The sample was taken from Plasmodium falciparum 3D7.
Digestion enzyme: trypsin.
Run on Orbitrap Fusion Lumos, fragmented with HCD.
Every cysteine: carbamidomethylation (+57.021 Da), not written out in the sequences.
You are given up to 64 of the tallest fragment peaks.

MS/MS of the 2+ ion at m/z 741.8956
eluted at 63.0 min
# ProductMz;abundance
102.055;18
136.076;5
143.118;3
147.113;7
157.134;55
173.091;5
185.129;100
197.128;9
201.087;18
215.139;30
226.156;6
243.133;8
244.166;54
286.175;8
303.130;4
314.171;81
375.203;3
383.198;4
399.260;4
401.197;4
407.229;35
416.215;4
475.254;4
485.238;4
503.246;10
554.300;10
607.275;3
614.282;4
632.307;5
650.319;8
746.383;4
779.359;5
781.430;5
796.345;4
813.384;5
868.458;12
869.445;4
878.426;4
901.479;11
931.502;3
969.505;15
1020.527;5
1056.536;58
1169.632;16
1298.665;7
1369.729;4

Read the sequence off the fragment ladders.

Precursor m/z = 741.8956, charge = 2+, neutral mass = 1481.777 Da.

Take water plus a proton (19.018) as the start and read the y series from the C-terminus:
y1 147.113: +128.095 = K
y2 244.166: +97.053 = P
y3 407.229: +163.063 = Y
y4 554.300: +147.071 = F
y6 781.430: +227.130 = maybe A + R, or L/I + N, or Q + V; order not shown
y7 868.458: +87.028 = S
y8 969.505: +101.047 = T
y9 1056.536: +87.031 = S
y10 1169.632: +113.096 = L/I
y11 1298.665: +129.033 = E
Last y ion to MH+: 184.12 = maybe A + L/I; order not shown

Start at 1.007 (a proton) and follow the b series from the N-terminus:
b2 185.129: +184.122 = maybe A + L/I; order not shown
b3 314.171: +129.042 = E

From these steps alone: {184.122}ELSTS{227.130}FYPK. Any L could be I.

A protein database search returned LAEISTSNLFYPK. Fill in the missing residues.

184.122: LA, 184.121 by calculation
227.130: NL, 227.127 by calculation
Peptide mass: 1481.777 Da (calculated).

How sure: confident, 99%
Assignments: 102.055 is Imm-E, 136.076 is Imm-Y, 147.113 is y1, 157.134 is a2, 173.091 is internal AE-CO, 185.129 is b2, 201.087 is internal AE, 215.139 is internal EI-CO, 226.156 is y2-H2O, 243.133 is internal EI, 244.166 is y2, 286.175 is a3, 303.130 is internal TSN, 314.171 is b3, 375.203 is internal NLF, 407.229 is y3, 416.215 is internal TSNL, 554.300 is y4, 781.430 is y6, 868.458 is y7, 969.505 is y8, 1056.536 is y9, 1169.632 is y10, 1298.665 is y11